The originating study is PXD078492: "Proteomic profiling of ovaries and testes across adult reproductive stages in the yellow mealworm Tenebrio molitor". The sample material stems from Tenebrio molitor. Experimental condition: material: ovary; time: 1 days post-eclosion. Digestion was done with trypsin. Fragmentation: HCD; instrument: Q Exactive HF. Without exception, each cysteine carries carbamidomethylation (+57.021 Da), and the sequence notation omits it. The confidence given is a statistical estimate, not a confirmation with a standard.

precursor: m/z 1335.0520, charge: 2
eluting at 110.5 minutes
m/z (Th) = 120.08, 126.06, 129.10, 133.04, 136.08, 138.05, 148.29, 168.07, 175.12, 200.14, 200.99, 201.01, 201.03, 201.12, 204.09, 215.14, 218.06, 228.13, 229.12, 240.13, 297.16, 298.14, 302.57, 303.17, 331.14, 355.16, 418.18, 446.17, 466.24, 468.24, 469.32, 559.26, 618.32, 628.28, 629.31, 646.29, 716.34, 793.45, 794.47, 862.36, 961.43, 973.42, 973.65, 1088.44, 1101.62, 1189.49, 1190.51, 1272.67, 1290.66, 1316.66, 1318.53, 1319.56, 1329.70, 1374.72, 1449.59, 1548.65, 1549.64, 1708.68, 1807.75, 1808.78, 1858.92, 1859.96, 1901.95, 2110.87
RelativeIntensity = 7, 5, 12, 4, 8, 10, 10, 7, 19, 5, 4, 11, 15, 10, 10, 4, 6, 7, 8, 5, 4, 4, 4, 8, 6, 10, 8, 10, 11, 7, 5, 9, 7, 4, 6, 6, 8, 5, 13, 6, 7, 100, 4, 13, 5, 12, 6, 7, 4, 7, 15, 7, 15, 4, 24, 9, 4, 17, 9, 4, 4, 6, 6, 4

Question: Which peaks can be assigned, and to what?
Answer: imm C(cam) at 133.04 | imm Y at 136.08 | y1 at 175.12 | a2 at 201.12 | int. GC at 218.06 | b2 at 229.12 | int. IGC at 331.14 | a4 at 418.18 | b4 at 446.17 | y3 at 466.24 | b5 at 559.26 | b6-H2O at 628.28 | y4 at 629.31 | b6 at 646.29 | y5 at 716.34 | b8 at 862.36 | b9 at 961.43 | y7 at 973.42 | y8 at 1088.44 | y9 at 1189.49 | y10 at 1318.53 | y11 at 1449.59 | y12 at 1548.65 | y13 at 1708.68 | y14 at 1807.75 | y17 at 2110.87

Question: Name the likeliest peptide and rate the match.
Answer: DIGCLSSEVCVMETDPCSYYQR
Confidence in the match: very high

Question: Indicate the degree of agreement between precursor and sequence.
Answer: -0.7 ppm, based on a calculated m/z of 1335.0530.